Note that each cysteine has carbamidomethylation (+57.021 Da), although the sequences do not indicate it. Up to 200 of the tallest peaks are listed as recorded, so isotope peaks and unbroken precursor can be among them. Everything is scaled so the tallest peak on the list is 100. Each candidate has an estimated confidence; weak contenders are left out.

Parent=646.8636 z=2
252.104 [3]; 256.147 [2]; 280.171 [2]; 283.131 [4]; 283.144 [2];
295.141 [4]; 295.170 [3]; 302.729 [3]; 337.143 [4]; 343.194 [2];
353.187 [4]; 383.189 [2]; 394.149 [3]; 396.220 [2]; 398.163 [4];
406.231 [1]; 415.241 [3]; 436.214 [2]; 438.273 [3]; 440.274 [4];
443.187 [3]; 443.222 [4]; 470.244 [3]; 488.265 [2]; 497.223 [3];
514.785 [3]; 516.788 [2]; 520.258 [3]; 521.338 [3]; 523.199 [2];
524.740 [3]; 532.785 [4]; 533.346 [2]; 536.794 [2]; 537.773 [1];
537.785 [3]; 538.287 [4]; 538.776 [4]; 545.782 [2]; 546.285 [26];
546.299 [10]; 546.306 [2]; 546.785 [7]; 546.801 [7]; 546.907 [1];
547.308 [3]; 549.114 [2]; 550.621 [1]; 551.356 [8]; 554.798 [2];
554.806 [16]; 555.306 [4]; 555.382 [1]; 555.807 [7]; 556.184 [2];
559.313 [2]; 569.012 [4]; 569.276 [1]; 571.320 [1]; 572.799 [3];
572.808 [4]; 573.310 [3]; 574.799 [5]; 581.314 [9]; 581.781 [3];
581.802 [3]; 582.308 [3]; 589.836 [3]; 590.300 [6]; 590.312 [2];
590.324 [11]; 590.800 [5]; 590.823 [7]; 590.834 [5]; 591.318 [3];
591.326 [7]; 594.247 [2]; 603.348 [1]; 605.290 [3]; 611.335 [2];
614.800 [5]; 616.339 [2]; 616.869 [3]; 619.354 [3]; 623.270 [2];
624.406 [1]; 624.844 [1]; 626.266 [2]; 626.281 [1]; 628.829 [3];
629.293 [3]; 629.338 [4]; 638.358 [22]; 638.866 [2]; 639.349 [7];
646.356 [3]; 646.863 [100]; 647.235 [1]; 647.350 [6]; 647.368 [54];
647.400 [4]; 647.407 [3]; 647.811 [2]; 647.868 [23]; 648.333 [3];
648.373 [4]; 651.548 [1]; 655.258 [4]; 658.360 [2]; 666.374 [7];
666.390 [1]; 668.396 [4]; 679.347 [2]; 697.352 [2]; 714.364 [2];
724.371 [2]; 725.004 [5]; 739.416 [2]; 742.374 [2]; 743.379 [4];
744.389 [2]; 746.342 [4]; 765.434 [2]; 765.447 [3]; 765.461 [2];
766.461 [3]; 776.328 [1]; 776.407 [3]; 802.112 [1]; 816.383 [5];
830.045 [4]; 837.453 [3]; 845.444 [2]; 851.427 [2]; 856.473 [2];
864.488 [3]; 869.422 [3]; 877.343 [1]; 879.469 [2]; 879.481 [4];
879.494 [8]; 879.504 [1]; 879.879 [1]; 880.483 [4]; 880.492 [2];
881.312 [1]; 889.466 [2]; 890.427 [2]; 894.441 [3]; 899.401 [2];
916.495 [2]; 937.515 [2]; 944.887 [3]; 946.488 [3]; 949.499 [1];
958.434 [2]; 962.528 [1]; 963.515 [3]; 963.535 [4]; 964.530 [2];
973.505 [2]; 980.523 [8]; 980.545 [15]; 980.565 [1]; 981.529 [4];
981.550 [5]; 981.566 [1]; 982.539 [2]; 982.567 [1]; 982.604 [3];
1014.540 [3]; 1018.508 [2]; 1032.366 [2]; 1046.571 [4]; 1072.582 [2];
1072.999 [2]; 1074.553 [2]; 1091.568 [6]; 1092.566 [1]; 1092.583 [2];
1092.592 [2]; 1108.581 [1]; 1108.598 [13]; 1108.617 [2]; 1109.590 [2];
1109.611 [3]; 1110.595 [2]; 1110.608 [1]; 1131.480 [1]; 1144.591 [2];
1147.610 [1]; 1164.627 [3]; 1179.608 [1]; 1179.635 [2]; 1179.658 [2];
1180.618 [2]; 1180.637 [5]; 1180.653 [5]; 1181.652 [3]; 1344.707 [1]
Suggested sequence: IAQTNVDLYKK - 0.99
Modifications: none
Chemical formula: C58H97N15O18
Calculated monoisotopic mass: 1291.7136 Da
Precursor error: -0.7 ppm
Share of listed intensity explained: 44%
Bonds covered: 9 of 10
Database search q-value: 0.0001
Species: Candidatus Lokiarchaeum
Measured neutral mass: 1291.713 Da
Residues the ladder does not order: none
Matched peaks: 438.273 y3 +YKK, 551.356 y4 +L, 666.374 y5 +D, 765.447 y6 +V, 879.494 y7 +N, 980.545 y8 +T, 1108.598 y9 +Q, 554.806 y9++, 1179.635 y10 +A, 590.324 y10++, 742.374 b7, 1018.508 b9 +LY, 533.346 y4-H2O, 962.528 y8-H2O, 963.515 y8-NH3, 1091.568 y9-NH3, 546.285 y9-NH3++, 581.314 y10-H2O++, 581.802 y10-NH3++, 396.220 b4-H2O, 724.371 b7-H2O, 837.453 b8-H2O, 638.358 prec-NH3++, 646.863 prec++, 443.222 int. QTNV, 546.785 y9-NH3++ 13C, 555.306 y9++ 13C, 582.308 y10-NH3++ 13C, 590.823 y10++ 13C, 591.326 y10++ 13C2, 647.368 prec++ 13C, 981.550 y8 13C, 1092.566 y9-NH3 13C, 1109.611 y9 13C, 1110.608 y9 13C2

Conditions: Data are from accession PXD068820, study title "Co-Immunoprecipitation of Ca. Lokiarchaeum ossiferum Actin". Sample origin: Candidatus Lokiarchaeum ossiferum. Sample conditions: material: formaldehyde-crosslinked cell lysate; treatment: anti-Lokiactin antibody pull-down; extract: immunoprecipitation, on-bead digest. The peptides result from digestion with trypsin. Instrument: timsTOF HT.